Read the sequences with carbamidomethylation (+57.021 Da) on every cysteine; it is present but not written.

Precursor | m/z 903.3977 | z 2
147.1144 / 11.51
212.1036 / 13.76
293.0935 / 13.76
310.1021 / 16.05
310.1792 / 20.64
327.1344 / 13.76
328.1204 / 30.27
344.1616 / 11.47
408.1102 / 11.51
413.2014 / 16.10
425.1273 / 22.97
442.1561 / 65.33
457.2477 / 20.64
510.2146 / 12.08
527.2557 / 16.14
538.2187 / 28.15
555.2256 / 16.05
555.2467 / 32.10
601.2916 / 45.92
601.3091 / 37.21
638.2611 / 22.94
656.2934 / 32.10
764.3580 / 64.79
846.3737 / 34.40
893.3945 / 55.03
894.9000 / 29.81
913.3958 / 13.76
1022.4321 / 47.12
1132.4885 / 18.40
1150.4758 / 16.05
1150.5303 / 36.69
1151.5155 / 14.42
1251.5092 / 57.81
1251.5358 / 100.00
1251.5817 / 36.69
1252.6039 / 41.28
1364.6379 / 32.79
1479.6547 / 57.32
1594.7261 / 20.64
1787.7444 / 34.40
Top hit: NPDDITQEEYGSFYK
Conf.: firm
PTMs: none | Elemental formula: C80H112N18O30 | Theoretical neutral mass: 1804.7792 Da | Explained intensity: 65% | Bond coverage: 13 of 14 | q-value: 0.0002 | Neutral mass: 1804.781 Da
Assigned peaks:
147.1144 / 11.51 <y1>
212.1036 / 13.76 <b2>
293.0935 / 13.76 <?>
310.1021 / 16.05 <b3-NH3>
310.1792 / 20.64 <y2>
327.1344 / 13.76 <b3>
328.1204 / 30.27 <?>
344.1616 / 11.47 <?>
408.1102 / 11.51 <?>
413.2014 / 16.10 <?>
425.1273 / 22.97 <b4-NH3>
442.1561 / 65.33 <b4>
457.2477 / 20.64 <y3>
510.2146 / 12.08 <?>
527.2557 / 16.14 <y4-NH3>
538.2187 / 28.15 <b5-NH3>
555.2256 / 16.05 <?>
555.2467 / 32.10 <b5>
601.2916 / 45.92 <y5>
601.3091 / 37.21 <?>
638.2611 / 22.94 <?>
656.2934 / 32.10 <b6>
764.3580 / 64.79 <y6>
846.3737 / 34.40 <y14²⁺>
893.3945 / 55.03 <y7>
894.9000 / 29.81 <parent-NH3²⁺>
913.3958 / 13.76 <b8>
1022.4321 / 47.12 <y8>
1132.4885 / 18.40 <y9-H2O>
1150.4758 / 16.05 <?>
1150.5303 / 36.69 <?>
1151.5155 / 14.42 <?>
1251.5092 / 57.81 <?>
1251.5358 / 100.00 <y10>
1251.5817 / 36.69 <?>
1252.6039 / 41.28 <?>
1364.6379 / 32.79 <y11>
1479.6547 / 57.32 <y12>
1594.7261 / 20.64 <?>
1787.7444 / 34.40 <?>

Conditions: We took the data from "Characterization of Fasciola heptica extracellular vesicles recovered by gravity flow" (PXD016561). In terms of species, the sample is from Fasciola hepatica. The sample was digested using trypsin.